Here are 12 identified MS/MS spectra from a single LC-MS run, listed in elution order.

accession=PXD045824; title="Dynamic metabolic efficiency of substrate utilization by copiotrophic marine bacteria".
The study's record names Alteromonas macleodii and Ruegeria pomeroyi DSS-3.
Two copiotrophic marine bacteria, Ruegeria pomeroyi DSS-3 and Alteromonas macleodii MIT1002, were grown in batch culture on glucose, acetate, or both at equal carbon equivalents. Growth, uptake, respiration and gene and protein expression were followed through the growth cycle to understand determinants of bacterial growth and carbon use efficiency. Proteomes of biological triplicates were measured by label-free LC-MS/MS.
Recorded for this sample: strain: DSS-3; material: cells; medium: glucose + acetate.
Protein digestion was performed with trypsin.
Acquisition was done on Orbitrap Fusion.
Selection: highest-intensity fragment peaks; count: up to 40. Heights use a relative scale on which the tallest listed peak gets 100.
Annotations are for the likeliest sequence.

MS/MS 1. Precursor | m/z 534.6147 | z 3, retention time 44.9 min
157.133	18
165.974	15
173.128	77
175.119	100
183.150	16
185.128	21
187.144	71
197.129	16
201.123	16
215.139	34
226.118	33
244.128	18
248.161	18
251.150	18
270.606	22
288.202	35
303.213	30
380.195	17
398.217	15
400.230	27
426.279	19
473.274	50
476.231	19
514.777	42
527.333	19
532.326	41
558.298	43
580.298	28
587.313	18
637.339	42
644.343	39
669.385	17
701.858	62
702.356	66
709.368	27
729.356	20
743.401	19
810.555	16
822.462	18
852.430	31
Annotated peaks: [(175.119, "y1 +R"), (400.230, "y4 +PGA"), (558.298, "y6 +SA"), (398.217, "b3 +LFH")]
Proposed peptides:
- LFHPGHGAQVSAPGAR (fairly confident, 90%)
Mass error: +0.0 ppm
Bonds covered: 4 of 15

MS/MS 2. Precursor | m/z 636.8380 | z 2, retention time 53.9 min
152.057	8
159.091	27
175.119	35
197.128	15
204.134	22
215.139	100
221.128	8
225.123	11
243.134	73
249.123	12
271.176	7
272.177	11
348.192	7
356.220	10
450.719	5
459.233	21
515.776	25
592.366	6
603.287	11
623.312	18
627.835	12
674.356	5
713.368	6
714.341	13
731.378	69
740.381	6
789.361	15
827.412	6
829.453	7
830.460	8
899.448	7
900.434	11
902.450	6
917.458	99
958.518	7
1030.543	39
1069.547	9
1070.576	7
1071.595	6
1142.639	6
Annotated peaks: [(204.134, "y2 +GK"), (674.356, "y6"), (731.378, "y7 +G"), (917.458, "y8 +W"), (459.233, "y8^2"), (1030.543, "y9 +I"), (515.776, "y9^2"), (243.134, "b2 +EI"), (356.220, "b3 +I"), (713.368, "b6 +WGN"), (1069.547, "b9 +RAE"), (899.448, "y8-18"), (900.434, "y8-17"), (450.719, "y8-17^2"), (225.123, "b2-18"), (215.139, "a2"), (627.835, "p-18^2"), (159.091, "imm(W)")]
Proposed peptides:
- EIIWGNRAEGK (confident, 99%)
Mass error: -0.6 ppm
Bonds covered: 6 of 10

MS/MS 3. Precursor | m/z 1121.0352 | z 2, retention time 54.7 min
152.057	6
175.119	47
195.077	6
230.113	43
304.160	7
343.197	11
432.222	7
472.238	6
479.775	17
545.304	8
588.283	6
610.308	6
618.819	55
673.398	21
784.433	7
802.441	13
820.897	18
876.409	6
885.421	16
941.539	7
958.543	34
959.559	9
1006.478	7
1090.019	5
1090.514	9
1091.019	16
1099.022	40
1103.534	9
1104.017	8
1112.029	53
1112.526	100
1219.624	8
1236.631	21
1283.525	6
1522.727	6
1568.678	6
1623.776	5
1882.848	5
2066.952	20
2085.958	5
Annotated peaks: [(175.119, "y1 +R"), (304.160, "y2 +E"), (432.222, "y3 +Q"), (545.304, "y4 +L"), (673.398, "y5 +K"), (802.441, "y6 +E"), (958.543, "y7 +R"), (1236.631, "y9 +YD"), (618.819, "y9^2"), (820.897, "y13^2"), (885.421, "y14^2 +E"), (1006.478, "y16^2 +IE"), (230.113, "b2 +TQ"), (343.197, "b3 +I"), (472.238, "b4 +E"), (1283.525, "b11"), (1568.678, "b13 +RE"), (2066.952, "b17"), (784.433, "y6-18"), (610.308, "y9-17^2"), (876.409, "y14-18^2"), (1112.029, "p-18^2"), (1112.526, "p-17^2")]
Proposed peptides:
- TQIEETTSDYDREKLQER (confident, 99%)
Mass error: +0.1 ppm
Bonds covered: 12 of 17

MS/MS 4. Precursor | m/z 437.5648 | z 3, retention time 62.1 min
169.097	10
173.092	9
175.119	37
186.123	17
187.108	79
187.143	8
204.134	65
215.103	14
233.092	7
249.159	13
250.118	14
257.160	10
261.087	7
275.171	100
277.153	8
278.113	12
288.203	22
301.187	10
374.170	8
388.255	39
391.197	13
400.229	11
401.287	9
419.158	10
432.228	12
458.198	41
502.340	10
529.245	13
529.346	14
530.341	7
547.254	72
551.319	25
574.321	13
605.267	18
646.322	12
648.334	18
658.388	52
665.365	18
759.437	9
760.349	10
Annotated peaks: [(204.134, "y2 +GK"), (275.171, "y3 +A"), (388.255, "y4 +L"), (551.319, "y5 +Y"), (665.365, "y6 +N"), (301.187, "b3 +KTA"), (432.228, "b4 +M"), (547.254, "b5 +D"), (646.322, "b6 +V"), (186.123, "y2-18"), (187.108, "y2-17"), (257.160, "y3-18"), (648.334, "y6-17"), (529.245, "b5-18"), (173.092, "int TA"), (215.103, "int DV"), (249.159, "int YL-28"), (250.118, "int NY-28"), (277.153, "int YL"), (278.113, "int NY"), (391.197, "int NYL"), (419.158, "int TAMD")]
Proposed peptides:
- KTAMDVNYLAGK (confident, 99%)
Mass error: +1.9 ppm
Bonds covered: 8 of 11

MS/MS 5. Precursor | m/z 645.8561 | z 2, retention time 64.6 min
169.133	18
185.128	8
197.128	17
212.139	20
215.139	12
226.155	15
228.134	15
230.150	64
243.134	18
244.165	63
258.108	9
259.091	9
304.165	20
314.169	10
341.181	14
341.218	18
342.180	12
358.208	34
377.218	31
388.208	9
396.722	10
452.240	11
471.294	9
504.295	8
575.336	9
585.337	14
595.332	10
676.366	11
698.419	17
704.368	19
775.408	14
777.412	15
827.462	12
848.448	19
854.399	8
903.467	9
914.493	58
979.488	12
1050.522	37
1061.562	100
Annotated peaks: [(244.165, "y2 +PK"), (358.208, "y3 +N"), (471.294, "y4 +L"), (585.337, "y5 +N"), (698.419, "y6 +L"), (827.462, "y7 +E"), (914.493, "y8 +S"), (1061.562, "y9 +F"), (595.332, "y10^2 +K"), (230.150, "b2 +TK"), (377.218, "b3 +F"), (226.155, "y2-18"), (341.181, "y3-17"), (212.139, "b2-18"), (228.134, "int LN"), (341.218, "int LNL"), (342.180, "int NLN")]
Proposed peptides:
- TKFSELNLNPK (confident, 99%)
Mass error: -0.2 ppm
Bonds covered: 9 of 10
Apparently also in the isolation window: IEAMATSEALTR, charge 2, m/z 646.83; its peaks: b2 243.134, b3 314.169, y6 676.366, y7 777.412, y8 848.448, y9 979.488, y10 1050.522

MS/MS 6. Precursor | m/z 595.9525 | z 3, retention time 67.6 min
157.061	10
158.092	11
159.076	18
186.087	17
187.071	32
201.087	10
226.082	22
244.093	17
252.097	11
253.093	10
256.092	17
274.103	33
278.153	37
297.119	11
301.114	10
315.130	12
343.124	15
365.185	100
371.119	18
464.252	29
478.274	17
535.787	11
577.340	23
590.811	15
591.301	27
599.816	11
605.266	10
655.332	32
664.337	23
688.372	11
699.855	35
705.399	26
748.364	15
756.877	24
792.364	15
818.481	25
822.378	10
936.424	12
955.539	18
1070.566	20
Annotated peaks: [(278.153, "y2 +MK"), (365.185, "y3 +S"), (464.252, "y4 +V"), (577.340, "y5 +L"), (705.399, "y6 +Q"), (818.481, "y7 +L"), (955.539, "y8 +H"), (478.274, "y8^2"), (1070.566, "y9 +D"), (535.787, "y9^2"), (599.816, "y10^2 +Q"), (664.337, "y11^2 +E"), (699.855, "y12^2 +A"), (756.877, "y13^2 +N"), (274.103, "b3 +SGE"), (605.266, "b11^2"), (688.372, "y6-17"), (590.811, "y10-18^2"), (591.301, "y10-17^2"), (655.332, "y11-18^2"), (748.364, "y13-17^2"), (256.092, "b3-18"), (371.119, "b4-17"), (158.092, "int NA-28"), (159.076, "int GE-28"), (186.087, "int NA"), (187.071, "int GE"), (201.087, "int AE"), (226.082, "int EN-18"), (244.093, "int EN"), (253.093, "int DH"), (297.119, "int ENA-18"), (301.114, "int GEN"), (315.130, "int ENA")]
Proposed peptides:
- SGENAEQDHLQLVSMK (confident, 99%)
Mass error: -0.4 ppm
Bonds covered: 12 of 15

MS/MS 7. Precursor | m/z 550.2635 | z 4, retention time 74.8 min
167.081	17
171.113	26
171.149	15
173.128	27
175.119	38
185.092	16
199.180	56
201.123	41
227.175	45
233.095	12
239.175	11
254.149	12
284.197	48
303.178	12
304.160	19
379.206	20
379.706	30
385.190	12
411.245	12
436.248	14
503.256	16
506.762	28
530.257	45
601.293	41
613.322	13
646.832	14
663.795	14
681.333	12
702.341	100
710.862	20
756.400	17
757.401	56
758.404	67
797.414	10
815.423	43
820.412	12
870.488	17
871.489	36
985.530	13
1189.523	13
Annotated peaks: [(175.119, "y1 +R"), (411.245, "y3 +HV"), (613.322, "y5 +AM"), (1189.523, "y11"), (663.795, "y12^2 +H"), (702.341, "b7"), (233.095, "a2")]
Proposed peptides:
- EMGIATVAVHSTADSDAMHVR (fairly confident, 90%)
Mass error: -0.3 ppm
Bonds covered: 6 of 20
Apparently also in the isolation window: LGLLTAPEER, charge 2, m/z 549.81; its peaks: b2 171.113, b3 284.197, y2 304.160, y4 530.257, y5 601.293, y7 815.423, y9 985.530

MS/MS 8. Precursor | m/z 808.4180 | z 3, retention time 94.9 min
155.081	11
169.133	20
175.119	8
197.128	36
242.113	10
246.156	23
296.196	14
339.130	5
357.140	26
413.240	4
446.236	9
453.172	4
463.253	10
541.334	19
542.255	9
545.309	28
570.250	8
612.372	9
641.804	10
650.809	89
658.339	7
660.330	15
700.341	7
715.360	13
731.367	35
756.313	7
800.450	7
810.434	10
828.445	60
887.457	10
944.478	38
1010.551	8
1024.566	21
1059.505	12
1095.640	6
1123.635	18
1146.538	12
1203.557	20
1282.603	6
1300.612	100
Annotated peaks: [(175.119, "y1 +R"), (246.156, "y2 +A"), (446.236, "y4 +AE"), (545.309, "y5 +V"), (660.330, "y6 +D"), (731.367, "y7 +A"), (887.457, "y9 +GV"), (944.478, "y10 +G"), (1059.505, "y11 +D"), (1146.538, "y12 +S"), (1203.557, "y13 +G"), (1300.612, "y14 +P"), (650.809, "y14^2"), (700.341, "y15^2 +V"), (658.339, "b6"), (715.360, "b7 +G"), (828.445, "b8 +I"), (463.253, "b9^2 +P"), (1024.566, "b10 +V"), (1123.635, "b11 +V"), (1282.603, "y14-18"), (641.804, "y14-18^2"), (810.434, "b8-18"), (800.450, "a8"), (1095.640, "a11"), (155.081, "int PG"), (169.133, "int PV-28"), (197.128, "int PV"), (242.113, "int PGS"), (296.196, "int PVV"), (357.140, "int PGSD"), (413.240, "int ELGI")]
Proposed peptides:
- DTAKELGIPVVPGSDGGVADVAEAR (confident, 99%)
Mass error: -0.7 ppm
Bonds covered: 17 of 24

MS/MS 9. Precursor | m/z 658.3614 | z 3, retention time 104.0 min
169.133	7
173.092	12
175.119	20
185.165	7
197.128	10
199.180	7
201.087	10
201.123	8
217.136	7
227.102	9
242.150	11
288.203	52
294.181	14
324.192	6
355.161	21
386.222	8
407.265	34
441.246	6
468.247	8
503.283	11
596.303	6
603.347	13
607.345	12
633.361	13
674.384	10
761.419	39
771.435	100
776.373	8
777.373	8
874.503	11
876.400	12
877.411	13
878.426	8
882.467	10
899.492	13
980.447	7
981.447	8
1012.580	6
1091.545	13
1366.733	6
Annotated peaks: [(175.119, "y1 +R"), (288.203, "y2 +L"), (603.347, "y5 +SLD"), (674.384, "y6 +A"), (771.435, "y7 +P"), (386.222, "y7^2"), (899.492, "y8 +Q"), (1012.580, "y9 +I"), (1366.733, "y12 +PEQ"), (201.087, "b2 +AE"), (607.345, "b6"), (882.467, "y8-17"), (441.246, "y8-18^2"), (173.092, "a2"), (169.133, "int PV-28"), (197.128, "int PV"), (201.123, "int SL"), (227.102, "int EP"), (242.150, "int QI"), (294.181, "int PPV"), (355.161, "int PEQ"), (407.265, "int PPVL"), (468.247, "int LPEQ"), (596.303, "int PEQIQ"), (633.361, "int PPVLPE")]
Proposed peptides:
- AEPPVLPEQIQPASLDLR (confident, 99%)
Mass error: -0.3 ppm
Bonds covered: 9 of 17

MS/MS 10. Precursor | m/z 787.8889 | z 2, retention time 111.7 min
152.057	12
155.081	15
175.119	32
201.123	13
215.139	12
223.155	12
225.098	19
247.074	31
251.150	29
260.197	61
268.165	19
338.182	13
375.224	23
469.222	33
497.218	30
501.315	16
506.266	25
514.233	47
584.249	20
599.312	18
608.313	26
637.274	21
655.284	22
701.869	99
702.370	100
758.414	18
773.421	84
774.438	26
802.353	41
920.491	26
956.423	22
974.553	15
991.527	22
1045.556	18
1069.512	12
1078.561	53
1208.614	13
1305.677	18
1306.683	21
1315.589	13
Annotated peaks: [(260.197, "y2 +LK"), (375.224, "y3 +D"), (506.266, "y4 +M"), (773.421, "y7 +PGI"), (920.491, "y8 +F"), (991.527, "y9 +A"), (1078.561, "y10 +S"), (608.313, "y11^2 +H"), (247.074, "b2 +MD"), (497.218, "b4 +LH"), (584.249, "b5 +S"), (655.284, "b6 +A"), (802.353, "b7 +F"), (956.423, "b9 +PG"), (1069.512, "b10 +I"), (1315.589, "b12 +MD"), (599.312, "y11-18^2"), (637.274, "b6-18"), (469.222, "a4"), (155.081, "int PG"), (223.155, "int LH-28"), (225.098, "int HS"), (251.150, "int LH"), (268.165, "int PGI"), (338.182, "int LHS"), (514.233, "int PGIMD")]
Proposed peptides:
- MDLHSAFPGIMDLK (confident, 99%)
Mass error: -0.0 ppm
Bonds covered: 10 of 13

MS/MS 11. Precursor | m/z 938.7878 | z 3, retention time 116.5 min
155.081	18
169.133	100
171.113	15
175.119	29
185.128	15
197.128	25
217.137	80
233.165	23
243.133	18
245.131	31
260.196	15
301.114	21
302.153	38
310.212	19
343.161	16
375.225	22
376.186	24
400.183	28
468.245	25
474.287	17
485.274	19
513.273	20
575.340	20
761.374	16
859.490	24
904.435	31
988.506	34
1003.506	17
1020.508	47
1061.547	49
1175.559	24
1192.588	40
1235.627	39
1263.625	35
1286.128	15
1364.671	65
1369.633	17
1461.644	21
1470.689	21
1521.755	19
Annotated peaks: [(175.119, "y1 +R"), (904.435, "y8"), (1003.506, "y9 +V"), (1175.559, "y11 +GD"), (1369.633, "y13 +GH"), (1470.689, "y14 +T"), (1020.508, "y19^2"), (245.131, "b2 +LM"), (302.153, "b3 +G"), (988.506, "y19-64^2"), (217.137, "a2"), (310.212, "int LPV")]
Proposed peptides:
- LMGADSSLPVIM[Oxidation]ITGHGDVPMAVEAMR (fairly confident, 90%)
Mass error: -6.0 ppm
Bonds covered: 9 of 26

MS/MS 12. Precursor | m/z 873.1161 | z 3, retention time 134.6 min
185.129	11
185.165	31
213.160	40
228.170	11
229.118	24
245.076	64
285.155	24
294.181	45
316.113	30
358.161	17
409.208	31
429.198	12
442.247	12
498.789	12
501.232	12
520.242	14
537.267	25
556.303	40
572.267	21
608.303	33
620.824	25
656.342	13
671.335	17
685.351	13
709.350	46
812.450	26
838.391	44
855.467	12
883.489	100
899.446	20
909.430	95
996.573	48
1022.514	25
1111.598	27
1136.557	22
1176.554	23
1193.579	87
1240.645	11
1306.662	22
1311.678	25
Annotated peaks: [(294.181, "y2 +FK"), (409.208, "y3 +D"), (537.267, "y4 +Q"), (608.303, "y5 +A"), (709.350, "y6 +T"), (838.391, "y7 +E"), (909.430, "y8 +A"), (1022.514, "y9 +L"), (1136.557, "y10 +N"), (1193.579, "y11 +G"), (1306.662, "y12 +L"), (213.160, "b2 +LV"), (812.450, "b8"), (883.489, "b9 +A"), (442.247, "b9^2"), (996.573, "b10 +I"), (498.789, "b10^2"), (1111.598, "b11 +D"), (556.303, "b11^2"), (1240.645, "b12 +E"), (620.824, "b12^2"), (1311.678, "b13 +A"), (656.342, "b13^2"), (520.242, "y4-17"), (1176.554, "y11-17"), (185.165, "a2"), (185.129, "int AI"), (228.170, "int VK"), (229.118, "int ID"), (245.076, "int DE"), (285.155, "int LGN"), (316.113, "int DEA"), (358.161, "int IDE"), (429.198, "int AIDE")]
Proposed peptides:
- LVVKADDAAIDEALGNLAETAQDFK (confident, 99%)
Mass error: -0.7 ppm
Bonds covered: 17 of 24